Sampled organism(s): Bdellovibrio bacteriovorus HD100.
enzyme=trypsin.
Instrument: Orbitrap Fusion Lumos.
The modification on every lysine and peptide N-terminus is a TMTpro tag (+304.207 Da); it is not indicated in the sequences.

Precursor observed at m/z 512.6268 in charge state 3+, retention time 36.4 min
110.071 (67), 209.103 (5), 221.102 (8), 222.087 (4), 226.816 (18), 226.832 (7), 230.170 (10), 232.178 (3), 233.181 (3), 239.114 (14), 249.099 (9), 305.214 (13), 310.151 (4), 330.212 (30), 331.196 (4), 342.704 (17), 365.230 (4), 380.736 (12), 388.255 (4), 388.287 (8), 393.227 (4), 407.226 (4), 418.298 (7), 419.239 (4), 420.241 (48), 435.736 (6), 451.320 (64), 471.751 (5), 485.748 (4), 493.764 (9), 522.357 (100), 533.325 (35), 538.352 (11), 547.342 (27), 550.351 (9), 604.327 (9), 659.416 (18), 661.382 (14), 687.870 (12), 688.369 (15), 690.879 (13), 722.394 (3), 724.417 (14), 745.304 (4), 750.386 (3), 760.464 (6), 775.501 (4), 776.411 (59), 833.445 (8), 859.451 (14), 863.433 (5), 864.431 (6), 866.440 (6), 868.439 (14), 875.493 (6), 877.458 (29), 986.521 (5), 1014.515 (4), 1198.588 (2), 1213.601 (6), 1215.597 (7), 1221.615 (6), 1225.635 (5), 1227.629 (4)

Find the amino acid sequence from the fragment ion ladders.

Since the precursor at m/z 512.6268 has charge 3+, its neutral mass is 1534.859 Da.

With water plus a proton (19.018) as the starting point, the y ladder from the C-terminus reads:
y1 451.320: +432.302 = K(+304.21)
y2 522.357: +71.037 = A
y3 659.416: +137.059 = H
y4 760.464: +101.048 = T
y5 875.493: +115.029 = D
From the final y ion to the full peptide (MH+): 660.37 = unidentified residues

b ladder, read from the N-terminal end, beginning with a proton (1.007):
b1 420.241: +419.234 = D with the terminal +304.21
b2 533.325: +113.084 = L/I
b3 661.382: +128.057 = Q
b4 776.411: +115.029 = D
b5 877.458: +101.047 = T
b6 1014.515: +137.057 = H
The gap from the last b ion to the whole peptide (MH+, less water) is 503.34, which corresponds to a gap, perhaps A + K(+304.21)

The matching sequence is DIQDTHAK, which has a calculated mass of 1534.860 Da. Note that the steps do not separate L from I.

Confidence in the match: secure, 99%
Matched peaks:
y2: 522.357
immonium H: 110.071
y1: 451.320
b4: 776.411
b1: 420.241
b2: 533.325
y3++: 330.212
b5: 877.458
y3: 659.416
b3: 661.382
internal-TH: 239.114
b5-H2O: 859.451
whole tag: 305.214
y4++: 380.736
y6-NH3++: 493.764
internal-TH-H2O: 221.102
y4: 760.464
y5: 875.493
internal-HA: 209.103
y6-NH3: 986.521
internal-THA: 310.151
b6: 1014.515